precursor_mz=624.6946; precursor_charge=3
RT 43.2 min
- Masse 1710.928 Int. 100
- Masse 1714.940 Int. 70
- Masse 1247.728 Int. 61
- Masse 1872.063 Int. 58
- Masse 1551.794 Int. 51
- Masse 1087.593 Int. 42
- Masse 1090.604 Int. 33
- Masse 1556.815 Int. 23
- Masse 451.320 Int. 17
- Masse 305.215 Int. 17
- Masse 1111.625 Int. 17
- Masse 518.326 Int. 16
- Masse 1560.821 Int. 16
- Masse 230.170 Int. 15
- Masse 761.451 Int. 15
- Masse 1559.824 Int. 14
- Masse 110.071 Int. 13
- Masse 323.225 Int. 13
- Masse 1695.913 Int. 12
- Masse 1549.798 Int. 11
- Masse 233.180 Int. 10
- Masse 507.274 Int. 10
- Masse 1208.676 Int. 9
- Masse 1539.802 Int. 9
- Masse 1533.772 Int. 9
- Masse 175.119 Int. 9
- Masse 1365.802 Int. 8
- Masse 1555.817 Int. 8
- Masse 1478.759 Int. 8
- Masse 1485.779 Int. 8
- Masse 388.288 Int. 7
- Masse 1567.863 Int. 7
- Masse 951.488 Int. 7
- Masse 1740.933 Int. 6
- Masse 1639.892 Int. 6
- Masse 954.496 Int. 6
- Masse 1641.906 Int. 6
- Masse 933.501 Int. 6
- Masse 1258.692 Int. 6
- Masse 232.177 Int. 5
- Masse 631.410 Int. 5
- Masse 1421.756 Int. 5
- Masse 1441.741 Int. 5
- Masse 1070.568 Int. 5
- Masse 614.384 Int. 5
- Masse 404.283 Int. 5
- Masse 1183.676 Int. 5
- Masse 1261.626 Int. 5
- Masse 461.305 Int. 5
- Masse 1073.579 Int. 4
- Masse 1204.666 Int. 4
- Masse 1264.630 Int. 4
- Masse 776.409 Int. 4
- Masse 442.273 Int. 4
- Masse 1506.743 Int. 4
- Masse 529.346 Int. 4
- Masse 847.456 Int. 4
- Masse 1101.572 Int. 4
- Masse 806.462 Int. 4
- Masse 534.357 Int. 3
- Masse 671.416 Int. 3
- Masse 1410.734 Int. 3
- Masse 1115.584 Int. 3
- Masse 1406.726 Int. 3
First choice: [+304.2071]-SDK[+304.2071]GDFYK[+304.2071] (high)
Mods: a TMTpro tag on the N-terminus, a TMTpro tag on K3 and a TMTpro tag on K8 | Error: +0.5 ppm | Source protein: Exocyst complex component 1 (Exoc1, A0A8I5ZLJ5) | Protein positions: 58-65
Matched peaks:
ion	m/z
y(1)	451.320
y(2)	614.384
y(3)	761.451
y(5)	933.501
y(6)	1365.802
b(2)	507.274
b(5)	1111.625
b(6)	1258.692
b(7)	1421.756
prec	1872.063
intact tag	305.215

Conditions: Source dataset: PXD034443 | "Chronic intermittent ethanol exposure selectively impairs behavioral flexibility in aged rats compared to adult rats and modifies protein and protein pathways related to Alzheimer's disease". Sampled organism(s): Rattus norvegicus. Sample details: material: hippocampus; time: aged (70 weeks old at start); tmt mix: ethanol gavage and water gavage rats; fraction: 6. The sample was digested using trypsin. These spectra were measured on Q Exactive HF.